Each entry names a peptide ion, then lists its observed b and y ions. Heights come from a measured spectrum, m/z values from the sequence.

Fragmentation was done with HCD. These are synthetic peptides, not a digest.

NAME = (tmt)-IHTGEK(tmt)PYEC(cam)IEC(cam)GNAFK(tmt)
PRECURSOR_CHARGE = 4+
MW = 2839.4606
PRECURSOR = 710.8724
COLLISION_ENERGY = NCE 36
• [240.660] 20 b2^2+
• [262.176] 20 y2^2+
• [291.184] 30 b3^2+
• [319.695] 30 b4^2+
• [343.254] 170 b1
• [375.566] 120 b6^3+
• [376.276] 879 y1
• [384.216] 50 b5^2+
• [407.917] 40 b7^3+
• [462.271] 100 b8^3+
• [463.242] 10 y6^2+
• [480.313] 160 b2
• [505.285] 260 b9^3+
• [523.344] 999 y2
• [558.629] 440 b10^3+
• [562.845] 969 b6^2+
• [581.361] 40 b3
• [594.381] 460 y3
• [596.324] 40 b11^3+
• [611.371] 50 b7^2+
• [638.382] 20 b4
• [639.338] 100 b12^3+
• [692.903] 180 b8^2+
• [708.424] 180 y4
• [735.036] 10 y14^3+
• [749.703] 20 b15^3+
• [757.424] 559 b9^2+
• [765.446] 300 y5
• [767.425] 120 b5
• [773.382] 60 b16^3+
• [837.440] 579 b10^2+
• [893.982] 260 b11^2+
• [925.476] 220 y6
• [958.503] 430 b12^2+
• [1038.518] 90 b13^2+
• [1054.519] 100 y7
• [1067.029] 50 b14^2+
• [1124.051] 50 b15^2+
• [1124.683] 20 b6
• [1167.603] 10 y8
//

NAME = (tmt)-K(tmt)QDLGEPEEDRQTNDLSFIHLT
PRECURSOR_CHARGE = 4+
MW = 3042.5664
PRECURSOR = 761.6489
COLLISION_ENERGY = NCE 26
• [370.208] 500 y3
• [738.706] 250 b15^3+
• [854.434] 749 b18^3+
• [892.129] 999 b19^3+
//

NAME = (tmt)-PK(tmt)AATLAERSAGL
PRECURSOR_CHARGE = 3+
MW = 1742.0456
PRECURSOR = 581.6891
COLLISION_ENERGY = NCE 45
• [132.102] 290 y1
• [189.123] 370 y2
• [342.744] 340 b2^2+
• [378.263] 490 b3^2+
• [413.781] 569 b4^2+
• [464.305] 999 b5^2+
• [503.294] 400 y5
• [520.847] 689 b6^2+
• [556.366] 579 b7^2+
• [620.887] 370 b8^2+
• [632.336] 110 y6
• [703.373] 320 y7
• [816.457] 160 y8
• [917.505] 160 y9
• [927.603] 80 b5
• [988.542] 140 y10
• [1059.579] 240 y11
• [1416.837] 100 y12
//

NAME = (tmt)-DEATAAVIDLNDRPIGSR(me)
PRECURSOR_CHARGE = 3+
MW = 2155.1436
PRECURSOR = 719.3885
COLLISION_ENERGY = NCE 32
• [189.135] 120 y1
• [272.166] 10 y5^2+
• [333.188] 20 y3
• [345.197] 90 b1
• [350.217] 669 y6^2+
• [407.730] 30 y7^2+
• [464.752] 10 y8^2+
• [474.240] 80 b2
• [521.294] 999 y9^2+
• [543.325] 120 y5
• [545.277] 50 b3
• [578.807] 20 y10^2+
• [635.349] 10 y11^2+
• [646.325] 50 b4
• [684.883] 20 y12^2+
• [699.426] 30 y6
• [717.362] 110 b5
• [755.920] 40 y14^2+
• [788.399] 200 b6
• [807.420] 90 b13^2+
• [841.963] 80 y16^2+
• [887.467] 130 b7
• [906.484] 70 y17^2+
• [912.489] 30 b15^2+
• [940.999] 20 b16^2+
• [984.515] 60 b17^2+
• [1115.578] 200 b9
• [1228.662] 10 b10
• [1457.732] 70 b12
//

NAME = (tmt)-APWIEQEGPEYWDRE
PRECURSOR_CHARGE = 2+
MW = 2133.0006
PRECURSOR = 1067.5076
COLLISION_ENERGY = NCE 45
• [148.060] 20 y1
• [301.207] 999 b1
• [304.162] 749 y2
• [398.260] 180 b2
• [419.188] 140 y3
• [584.339] 260 b3
• [605.268] 100 y4
• [697.423] 100 b4
• [768.331] 110 y5
• [826.466] 60 b5
• [954.525] 20 b6
• [994.427] 30 y7
• [1051.448] 90 y8
• [1083.567] 10 b7
• [1140.589] 20 b8
• [1180.491] 20 y9
• [1308.549] 20 y10
//

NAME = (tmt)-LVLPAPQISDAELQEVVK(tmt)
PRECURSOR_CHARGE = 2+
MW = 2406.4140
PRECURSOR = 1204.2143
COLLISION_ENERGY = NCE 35
• [343.254] 450 b1
• [376.276] 300 y1
• [442.323] 959 b2
• [475.344] 180 y2
• [555.407] 999 b3
• [574.413] 140 y3
• [652.460] 70 b4
• [703.455] 120 y4
• [723.497] 340 b5
• [831.514] 130 y5
• [842.970] 70 y13^2+
• [927.015] 40 y15^2+
• [944.598] 130 y6
• [948.608] 70 b7
• [983.557] 30 y16^2+
• [1061.692] 50 b8
• [1073.640] 70 y7
• [1144.677] 190 y8
• [1148.724] 20 b9
• [1259.704] 60 y9
• [1263.751] 60 b10
• [1334.788] 20 b11
• [1346.736] 150 y10
• [1459.821] 70 y11
• [1463.831] 50 b12
• [1576.915] 30 b13
• [1587.879] 10 y12
• [1684.932] 260 y13
• [1704.973] 20 b14
• [1755.969] 40 y14
• [1834.016] 30 b15
• [1853.022] 330 y15
• [1933.084] 20 b16
• [1966.106] 50 y16
//

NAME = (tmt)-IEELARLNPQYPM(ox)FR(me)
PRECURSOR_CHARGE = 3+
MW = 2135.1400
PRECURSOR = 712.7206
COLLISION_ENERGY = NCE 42
• [189.135] 999 y1
• [336.203] 300 y2
• [343.254] 360 b1
• [372.181] 60 y5^2+
• [471.285] 300 b6^2+
• [472.297] 420 b2
• [484.737] 30 y7^2+
• [527.827] 90 b7^2+
• [580.291] 80 y4
• [584.848] 649 b8^2+
• [601.339] 739 b3
• [633.374] 120 b9^2+
• [697.404] 999 b10^2+
• [714.424] 549 b4
• [743.354] 50 y5
• [778.935] 420 b11^2+
• [785.461] 280 b5
• [827.462] 170 b12^2+
• [941.562] 30 b6
• [968.466] 40 y7
• [974.514] 30 b14^2+
• [1054.646] 20 b7
• [1168.689] 40 b8
• [1393.800] 50 b10
• [1556.863] 30 b11
//

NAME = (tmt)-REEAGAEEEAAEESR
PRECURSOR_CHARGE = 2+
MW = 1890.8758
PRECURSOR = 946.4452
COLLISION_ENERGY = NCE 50
• [175.119] 999 y1
• [262.151] 869 y2
• [386.271] 290 b1
• [391.194] 250 y3
• [486.751] 500 b7^2+
• [515.314] 60 b2
• [520.236] 70 y4
• [551.272] 470 b8^2+
• [615.794] 290 b9^2+
• [644.357] 160 b3
• [651.312] 70 b10^2+
• [662.310] 170 y6
• [715.394] 40 b4
• [772.415] 150 b5
• [791.353] 50 y7
• [843.452] 90 b6
• [920.396] 90 y8
• [972.495] 190 b7
• [1101.537] 170 b8
• [1230.580] 110 b9
//

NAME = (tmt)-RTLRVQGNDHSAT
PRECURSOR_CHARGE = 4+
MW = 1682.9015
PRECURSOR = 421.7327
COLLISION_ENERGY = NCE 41
• [120.066] 80 y1
• [191.103] 10 y2
• [193.639] 30 b1^2+
• [244.163] 10 b2^2+
• [252.840] 20 b4^3+
• [300.705] 10 b3^2+
• [347.556] 30 b7^3+
• [378.756] 30 b4^2+
• [385.570] 130 b8^3+
• [423.912] 999 b9^3+
• [428.290] 60 b5^2+
• [469.599] 10 b10^3+
• [492.319] 10 b6^2+
• [520.830] 40 b7^2+
• [577.851] 130 b8^2+
• [635.365] 160 b9^2+
//

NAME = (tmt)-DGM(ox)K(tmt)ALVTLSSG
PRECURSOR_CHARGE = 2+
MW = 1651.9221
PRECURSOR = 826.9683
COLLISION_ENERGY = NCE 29
• [163.071] 50 y2
• [250.103] 110 y3
• [345.197] 230 b1
• [363.187] 20 y4
• [402.219] 20 b2
• [464.235] 60 y5
• [545.820] 420 b6^2+
• [549.254] 20 b3
• [595.354] 839 b7^2+
• [645.878] 999 b8^2+
• [702.420] 749 b9^2+
• [745.936] 689 b10^2+
• [789.452] 220 b11^2+
• [906.512] 20 b4
• [977.549] 30 b5
• [1090.633] 40 b6
• [1104.683] 20 y9
• [1189.702] 70 b7
• [1290.749] 20 b8
• [1308.740] 30 y11
//